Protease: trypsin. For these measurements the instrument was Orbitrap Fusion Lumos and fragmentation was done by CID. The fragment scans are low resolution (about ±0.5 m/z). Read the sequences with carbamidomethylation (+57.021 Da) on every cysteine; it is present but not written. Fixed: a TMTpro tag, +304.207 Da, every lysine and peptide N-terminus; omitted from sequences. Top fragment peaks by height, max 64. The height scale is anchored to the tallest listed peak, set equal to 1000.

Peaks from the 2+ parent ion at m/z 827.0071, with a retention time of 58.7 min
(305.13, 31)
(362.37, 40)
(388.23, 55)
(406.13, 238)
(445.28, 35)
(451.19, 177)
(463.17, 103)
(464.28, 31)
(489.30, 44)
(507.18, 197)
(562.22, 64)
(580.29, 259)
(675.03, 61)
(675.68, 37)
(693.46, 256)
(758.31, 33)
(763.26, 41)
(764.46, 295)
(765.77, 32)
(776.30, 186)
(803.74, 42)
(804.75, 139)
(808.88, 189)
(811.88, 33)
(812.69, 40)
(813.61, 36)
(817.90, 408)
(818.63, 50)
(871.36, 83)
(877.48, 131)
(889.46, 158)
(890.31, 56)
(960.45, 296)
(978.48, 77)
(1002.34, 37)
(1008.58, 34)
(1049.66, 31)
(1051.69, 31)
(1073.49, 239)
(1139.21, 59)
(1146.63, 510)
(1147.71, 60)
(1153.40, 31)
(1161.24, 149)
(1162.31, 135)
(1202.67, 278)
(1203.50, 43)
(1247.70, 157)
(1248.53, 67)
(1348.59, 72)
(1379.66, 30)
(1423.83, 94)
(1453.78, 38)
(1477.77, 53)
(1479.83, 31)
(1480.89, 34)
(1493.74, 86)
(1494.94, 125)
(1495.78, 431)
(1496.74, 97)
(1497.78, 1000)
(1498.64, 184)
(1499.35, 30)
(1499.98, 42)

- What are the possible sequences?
  * TTPATLALEK (99%)

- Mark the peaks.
  y1 +K at 451.19 | y2 +E at 580.29 | y3 +L at 693.46 | y4 +A at 764.46 | y5 +L at 877.48 | y6 +T at 978.48 | y7 +A at 1049.66 | y8 +P at 1146.63 | y9 +T at 1247.70 | b1 +T at 406.13 | b2 +T at 507.18 | b5 +PAT at 776.30 | b6 +L at 889.46 | b7 +A at 960.45 | b8 +L at 1073.49 | b9 +E at 1202.67 | y2-18 at 562.22 | b2-18 at 489.30 | b5-18 at 758.31 | b6-18 at 871.36 | precursor-18^2+ at 817.90 | b6 13C at 890.31 | y8 13C at 1147.71 | b9 13C at 1203.50 | y9 13C at 1248.53

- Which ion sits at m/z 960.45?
  m/z 960.45 is identified as b7, representing the first 7 residues (TTPATLA), charge 1+.

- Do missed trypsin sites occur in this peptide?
  None present.

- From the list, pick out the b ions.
  b1, b2, b5, b6, b7, b8 and b9.